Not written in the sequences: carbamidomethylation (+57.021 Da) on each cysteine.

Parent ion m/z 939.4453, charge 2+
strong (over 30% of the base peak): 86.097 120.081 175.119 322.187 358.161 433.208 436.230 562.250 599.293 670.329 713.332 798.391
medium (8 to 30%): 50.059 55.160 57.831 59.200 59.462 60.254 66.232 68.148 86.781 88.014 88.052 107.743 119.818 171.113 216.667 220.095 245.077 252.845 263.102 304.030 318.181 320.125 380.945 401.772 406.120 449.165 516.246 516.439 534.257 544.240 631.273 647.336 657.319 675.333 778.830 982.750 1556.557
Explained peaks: 175.119 is y1 +R, 322.187 is y2 +F, 436.230 is y3 +N, 599.293 is y4 +Y, 670.329 is y5 +A, 798.391 is y6 +Q, 171.113 is b2 +LG, 318.181 is b3 +F, 433.208 is b4 +D, 562.250 is b5 +E, 675.333 is b6 +L, 544.240 is b5-18, 657.319 is b6-18, 534.257 is a5, 647.336 is a6, 245.077 is int(DE), 263.102 is int(FD), 320.125 is int(GFD), 358.161 is int(DEL), 449.165 is int(GFDE), 86.097 is immonium L/I, 120.081 is immonium F
Assignment: LGFDELSGNFQAYNFR
Probability correct: 99%
PTMs: none
Molecular formula: C86H120N22O26
Error: +0.9 ppm
Intensity explained: 67%
Bond coverage: 11 of 15
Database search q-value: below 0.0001
Organism: Cryptococcus neoformans
Measured neutral mass: 1876.876 Da
Order not fixed by the main ion series: L1-G2, S7-F10

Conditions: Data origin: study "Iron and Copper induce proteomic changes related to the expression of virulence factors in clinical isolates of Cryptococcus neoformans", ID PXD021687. The sample under study is from Cryptococcus neoformans VNI. Conditions of this sample: strain: clinical isolate 2807 (VNI); material: cytoplasmic protein extract of yeast cells; medium: minimal medium. Digestion enzyme: trypsin. Mass spectrometer used: Q Exactive HF.